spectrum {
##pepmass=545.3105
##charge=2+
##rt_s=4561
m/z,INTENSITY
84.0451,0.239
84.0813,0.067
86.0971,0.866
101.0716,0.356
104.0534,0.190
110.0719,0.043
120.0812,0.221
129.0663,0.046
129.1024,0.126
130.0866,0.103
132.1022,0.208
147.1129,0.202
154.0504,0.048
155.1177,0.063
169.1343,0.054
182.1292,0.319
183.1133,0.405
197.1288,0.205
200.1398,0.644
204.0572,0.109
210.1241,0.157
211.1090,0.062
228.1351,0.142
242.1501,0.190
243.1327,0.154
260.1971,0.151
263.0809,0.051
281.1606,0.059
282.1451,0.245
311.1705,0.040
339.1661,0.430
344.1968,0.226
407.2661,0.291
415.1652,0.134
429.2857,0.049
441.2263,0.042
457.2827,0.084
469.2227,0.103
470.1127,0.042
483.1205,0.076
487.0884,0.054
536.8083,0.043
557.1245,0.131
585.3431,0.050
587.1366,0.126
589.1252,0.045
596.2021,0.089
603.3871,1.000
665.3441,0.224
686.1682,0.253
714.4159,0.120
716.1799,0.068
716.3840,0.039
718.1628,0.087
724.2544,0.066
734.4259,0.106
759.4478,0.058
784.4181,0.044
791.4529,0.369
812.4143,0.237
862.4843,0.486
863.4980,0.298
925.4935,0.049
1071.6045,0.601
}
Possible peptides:
* QVAGMPVFLK: 99%
Formula: C51H84N12O12S | Intensity explained: 65% | Bonds covered: 7 of 9 | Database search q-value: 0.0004 | Protein: Serine dehydratase-like (SDSL, Q96GA7) | Organism: Homo sapiens | Measured neutral mass: 1088.606 Da
Marked peaks:
- 84.05: immonium Q-17
- 84.08: immonium K-17
- 86.10: immonium L/I
- 101.07: a1
- 104.05: immonium M
- 120.08: immonium F
- 129.07: int AG
- 129.10: y1-18
- 130.09: y1-17
- 147.11: y1
- 169.13: int PV-28
- 197.13: int PV
- 200.14: a2
- 210.12: b2-18
- 211.11: b2-17
- 228.14: b2
- 260.20: y2
- 281.16: b3-18
- 282.15: b3-17
- 339.17: b4-17
- 344.20: int PVF
- 407.27: y3
- 457.28: int PVFL
- 469.22: b5-18
- 603.39: y5
- 665.34: b7-18
- 734.43: y6
- 791.45: y7
- 812.41: b8-18
- 862.48: y8
- 925.49: b9-18

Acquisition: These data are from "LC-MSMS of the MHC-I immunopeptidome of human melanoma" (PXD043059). Origin (species): Homo sapiens. Experimental condition: extract: MHC class I immunoprecipitated peptides. The spectra come from peptides that were not subjected to protease digestion. Acquisition instrument: orbitrap.